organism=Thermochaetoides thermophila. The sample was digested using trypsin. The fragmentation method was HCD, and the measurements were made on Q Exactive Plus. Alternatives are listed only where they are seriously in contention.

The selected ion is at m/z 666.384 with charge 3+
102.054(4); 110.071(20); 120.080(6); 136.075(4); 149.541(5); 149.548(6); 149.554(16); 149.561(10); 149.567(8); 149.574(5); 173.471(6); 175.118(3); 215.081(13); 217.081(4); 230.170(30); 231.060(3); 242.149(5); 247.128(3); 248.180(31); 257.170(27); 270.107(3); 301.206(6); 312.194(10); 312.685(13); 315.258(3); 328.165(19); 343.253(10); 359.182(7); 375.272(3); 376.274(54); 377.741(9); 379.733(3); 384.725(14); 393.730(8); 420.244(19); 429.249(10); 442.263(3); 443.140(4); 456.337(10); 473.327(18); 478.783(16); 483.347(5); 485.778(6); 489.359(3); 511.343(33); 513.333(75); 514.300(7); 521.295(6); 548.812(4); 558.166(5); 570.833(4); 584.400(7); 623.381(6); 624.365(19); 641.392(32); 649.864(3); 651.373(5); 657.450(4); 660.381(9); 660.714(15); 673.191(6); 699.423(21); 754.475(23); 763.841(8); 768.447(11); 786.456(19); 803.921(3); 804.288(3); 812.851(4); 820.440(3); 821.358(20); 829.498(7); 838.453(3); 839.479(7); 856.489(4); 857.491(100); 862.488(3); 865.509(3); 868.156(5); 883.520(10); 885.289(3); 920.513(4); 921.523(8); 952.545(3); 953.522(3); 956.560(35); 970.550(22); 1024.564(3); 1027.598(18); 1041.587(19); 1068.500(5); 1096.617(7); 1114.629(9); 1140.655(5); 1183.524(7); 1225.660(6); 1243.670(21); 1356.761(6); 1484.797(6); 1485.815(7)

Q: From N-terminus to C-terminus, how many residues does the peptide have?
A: The peptide is 14 residues long.

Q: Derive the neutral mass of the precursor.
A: Multiplying (m/z − 1.00728) by 3 gives a neutral mass of 1996.130 Da.

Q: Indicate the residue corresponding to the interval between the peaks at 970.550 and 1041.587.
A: The spacing of 71.037 matches alanine (A), whose residue mass is 71.037.

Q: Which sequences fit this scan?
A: (+229.16)-LLQDSAVASELQHK(+229.16), very high, 99%

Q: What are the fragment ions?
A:
mz,ion
102.054,Imm-E
110.071,Imm-H
217.081,internal SE
230.170,whole tag
242.149,internal LQ
257.170,y2^2+
312.685,y3-NH3^2+
315.258,a1
343.253,b1
376.274,y1
377.741,y4^2+
442.263,y5^2+
456.337,b2
485.778,y6^2+
513.333,y2
521.295,y7^2+
570.833,y8^2+
584.400,b3
623.381,y3-H2O
624.365,y3-NH3
641.392,y3
649.864,y10^2+
660.381,prec-H2O^3+
660.714,prec-NH3^3+
699.423,b4
754.475,y4
768.447,b5-H2O
786.456,b5
829.498,a6
839.479,b6-H2O
857.491,b6
865.509,y5-H2O
883.520,y5
952.545,y6-H2O
953.522,y6-NH3
956.560,b7
970.550,y6
1024.564,y7-NH3
1027.598,b8
1041.587,y7
1096.617,b9-H2O
1114.629,b9
1140.655,y8
1225.660,b10-H2O
1243.670,b10
1356.761,b11